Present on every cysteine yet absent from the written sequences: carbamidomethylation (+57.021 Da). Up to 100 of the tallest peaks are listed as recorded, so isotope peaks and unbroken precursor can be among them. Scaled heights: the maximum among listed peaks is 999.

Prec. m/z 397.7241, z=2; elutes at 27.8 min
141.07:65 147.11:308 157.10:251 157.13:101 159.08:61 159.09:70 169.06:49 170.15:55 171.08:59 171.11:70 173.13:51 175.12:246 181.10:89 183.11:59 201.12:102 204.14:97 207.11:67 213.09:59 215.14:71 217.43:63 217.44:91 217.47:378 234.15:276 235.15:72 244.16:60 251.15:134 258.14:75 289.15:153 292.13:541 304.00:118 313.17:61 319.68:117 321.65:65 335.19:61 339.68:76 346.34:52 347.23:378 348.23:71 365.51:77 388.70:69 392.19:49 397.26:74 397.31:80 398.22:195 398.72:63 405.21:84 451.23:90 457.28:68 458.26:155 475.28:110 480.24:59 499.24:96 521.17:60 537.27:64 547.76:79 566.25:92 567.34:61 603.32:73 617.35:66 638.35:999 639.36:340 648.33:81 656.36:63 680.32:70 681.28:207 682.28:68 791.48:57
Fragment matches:
ion	m/z
y1 +K	147.11
y2 +S	234.15
y3 +I	347.23
y4 +Q	475.28
y5 +Y	638.35
y5^2+	319.68
b2 +GV	157.10
b6	648.33
y4-18	457.28
y4-17	458.26
int. YQI	405.21
y2 iso1	235.15
y3 iso1	348.23
y5 iso1	639.36
Top candidate: GVYQISK
Probability: 0.98
Molecular formula: C36H59N9O11
Theoretical neutral mass: 793.4334 Da
Precursor mass error: +0.3 ppm
Protein match: Echinoderm microtubule-associated protein-like 4 (EML4, A0AAA9S0H3)
Location: 525-531
Protein's organism: Bos taurus
Stretches of unproven order: G1-V2

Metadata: Species: Bos taurus. The sample: material: hypothalamic arcuate nucleus. The digesting enzyme was trypsin. Spectra were acquired by HCD fragmentation; the instrument was Q Exactive HF.